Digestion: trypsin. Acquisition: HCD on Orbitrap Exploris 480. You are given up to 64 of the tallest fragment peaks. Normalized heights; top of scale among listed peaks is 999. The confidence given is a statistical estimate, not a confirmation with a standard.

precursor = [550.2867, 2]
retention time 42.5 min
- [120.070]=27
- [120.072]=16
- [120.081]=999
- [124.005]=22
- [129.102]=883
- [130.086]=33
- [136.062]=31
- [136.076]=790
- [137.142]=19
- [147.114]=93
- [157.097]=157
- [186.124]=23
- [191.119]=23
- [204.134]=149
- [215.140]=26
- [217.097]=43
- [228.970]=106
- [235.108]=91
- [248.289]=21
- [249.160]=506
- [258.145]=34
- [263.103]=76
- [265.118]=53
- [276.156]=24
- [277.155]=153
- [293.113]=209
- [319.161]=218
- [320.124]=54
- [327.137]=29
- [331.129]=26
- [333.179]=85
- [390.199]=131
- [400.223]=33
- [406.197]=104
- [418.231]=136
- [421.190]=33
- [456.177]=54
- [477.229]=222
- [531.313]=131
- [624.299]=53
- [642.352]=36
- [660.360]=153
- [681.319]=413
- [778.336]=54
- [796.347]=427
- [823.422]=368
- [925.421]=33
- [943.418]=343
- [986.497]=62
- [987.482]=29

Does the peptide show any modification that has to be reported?
No, there is none to report.

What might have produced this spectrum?
LYYEIVDGK
Est. probability: 99%

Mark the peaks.
y1 at 147.114, y2 at 204.134, y3 at 319.161, y4 at 418.231, y5 at 531.313, y6 at 660.360, y7 at 823.422, y8 at 986.497, b2 at 277.155, y1-H2O at 129.102, y1-NH3 at 130.086, y2-H2O at 186.124, y4-H2O at 400.223, y6-H2O at 642.352, a2 at 249.160, int YEI at 406.197, int YYE at 456.177, imm(Y) at 136.076
Probable co-eluting peptide: GVFDGFSGGEK, 2+, precursor 550.26. Ions: b2 at 157.097, y2 at 276.156, y3 at 333.179, y4 at 390.199, y5 at 477.229, y6 at 624.299, y7 at 681.319, y8 at 796.347, y9 at 943.418